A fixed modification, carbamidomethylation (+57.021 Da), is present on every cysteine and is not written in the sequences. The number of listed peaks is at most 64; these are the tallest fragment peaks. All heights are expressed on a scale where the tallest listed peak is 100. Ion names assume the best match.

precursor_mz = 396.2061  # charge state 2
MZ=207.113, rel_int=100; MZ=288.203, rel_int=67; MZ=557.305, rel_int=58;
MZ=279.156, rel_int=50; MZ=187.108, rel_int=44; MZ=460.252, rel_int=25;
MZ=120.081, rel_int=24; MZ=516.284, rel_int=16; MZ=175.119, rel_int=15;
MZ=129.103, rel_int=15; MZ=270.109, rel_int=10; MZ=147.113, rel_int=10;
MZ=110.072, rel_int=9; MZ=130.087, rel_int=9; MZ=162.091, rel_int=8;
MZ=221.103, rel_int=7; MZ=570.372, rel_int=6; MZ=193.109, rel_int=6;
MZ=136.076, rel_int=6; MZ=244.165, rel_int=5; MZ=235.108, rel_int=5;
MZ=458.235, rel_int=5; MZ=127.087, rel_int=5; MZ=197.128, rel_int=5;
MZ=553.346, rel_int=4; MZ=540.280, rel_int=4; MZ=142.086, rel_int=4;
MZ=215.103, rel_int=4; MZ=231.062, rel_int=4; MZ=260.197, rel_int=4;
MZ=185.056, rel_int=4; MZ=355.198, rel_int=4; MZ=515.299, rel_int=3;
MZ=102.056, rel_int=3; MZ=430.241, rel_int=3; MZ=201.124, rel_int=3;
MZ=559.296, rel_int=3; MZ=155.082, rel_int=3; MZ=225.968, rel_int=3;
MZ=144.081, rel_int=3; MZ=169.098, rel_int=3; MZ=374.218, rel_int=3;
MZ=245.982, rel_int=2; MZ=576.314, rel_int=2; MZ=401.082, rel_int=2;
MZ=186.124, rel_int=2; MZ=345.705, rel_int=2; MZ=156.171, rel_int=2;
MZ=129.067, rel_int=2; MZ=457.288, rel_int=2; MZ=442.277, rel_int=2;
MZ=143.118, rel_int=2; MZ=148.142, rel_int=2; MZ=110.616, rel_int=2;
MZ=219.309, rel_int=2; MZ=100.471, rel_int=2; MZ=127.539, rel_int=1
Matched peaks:
207.11,a2
288.20,y2
557.31,y5
279.16,y5^2
460.25,y4
120.08,imm F
175.12,y1
270.11,internal PGD
235.11,b2
127.09,internal PG-28
540.28,y5-17
155.08,internal PG
Best candidate: SFPGDLR
Assignment confidence: moderate, 70%
Competing matches: none
Measured neutral mass: 790.398 Da

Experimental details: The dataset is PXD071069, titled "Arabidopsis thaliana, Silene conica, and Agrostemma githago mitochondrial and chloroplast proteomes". Percoll-gradient chloroplasts from rosette leaves; lysis with PreOmics iST buffer, S-trap trypsin digestion; nanoLC (EASY-nLC 1200, Aurora 25 cm C18, 160 min gradient) on Q Exactive HF, positive ESI, data-dependent top-12 MS/MS; label-free quantification. The sample: organism: Arabidopsis thaliana; strain: Col-0; material: purified chloroplasts from rosette leaves; time: about 9 weeks after sowing; medium: potting mix, short day (10 h light); extract: PreOmics iST lysis, S-trap tryptic digest. Proteolysis: trypsin. Which instrument and fragmentation? Q Exactive HF and HCD.